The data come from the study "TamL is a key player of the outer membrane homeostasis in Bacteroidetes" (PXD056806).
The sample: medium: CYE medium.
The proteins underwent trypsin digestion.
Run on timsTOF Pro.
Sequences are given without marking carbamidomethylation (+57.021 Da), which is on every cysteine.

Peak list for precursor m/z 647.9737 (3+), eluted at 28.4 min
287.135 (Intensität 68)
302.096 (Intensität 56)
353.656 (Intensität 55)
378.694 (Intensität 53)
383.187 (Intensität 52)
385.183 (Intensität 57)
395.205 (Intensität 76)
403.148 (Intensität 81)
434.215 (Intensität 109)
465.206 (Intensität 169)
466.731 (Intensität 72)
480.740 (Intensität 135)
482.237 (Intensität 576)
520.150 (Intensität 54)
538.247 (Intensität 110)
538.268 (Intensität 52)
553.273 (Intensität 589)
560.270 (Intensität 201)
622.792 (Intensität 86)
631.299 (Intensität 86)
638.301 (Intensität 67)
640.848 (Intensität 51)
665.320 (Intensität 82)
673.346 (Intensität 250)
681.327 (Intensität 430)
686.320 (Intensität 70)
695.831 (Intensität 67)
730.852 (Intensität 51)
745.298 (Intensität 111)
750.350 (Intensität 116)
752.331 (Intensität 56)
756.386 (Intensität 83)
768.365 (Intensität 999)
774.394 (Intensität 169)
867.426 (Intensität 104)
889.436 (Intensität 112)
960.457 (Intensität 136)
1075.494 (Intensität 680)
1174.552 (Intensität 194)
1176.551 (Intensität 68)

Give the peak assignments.
395.205	y3
482.237	y4
553.273	y5
681.327	y6
768.365	y7
867.426	y8
434.215	y8++
560.270	b5
673.346	b6
774.394	b7
889.436	b8
960.457	b9
480.740	b9++
1075.494	b10
538.247	b10++
1174.552	b11
631.299	b12++
730.852	b14++
465.206	y4-NH3
750.350	y7-H2O
756.386	b7-H2O
378.694	b7-H2O++
622.792	b12-NH3++
686.320	b13-H2O++
287.135	internal SQA
302.096	internal DAD
403.148	internal TDAD

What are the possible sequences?
#1 KTTNDITDADVSQASGYR [high]

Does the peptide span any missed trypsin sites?
1 altogether: after K1.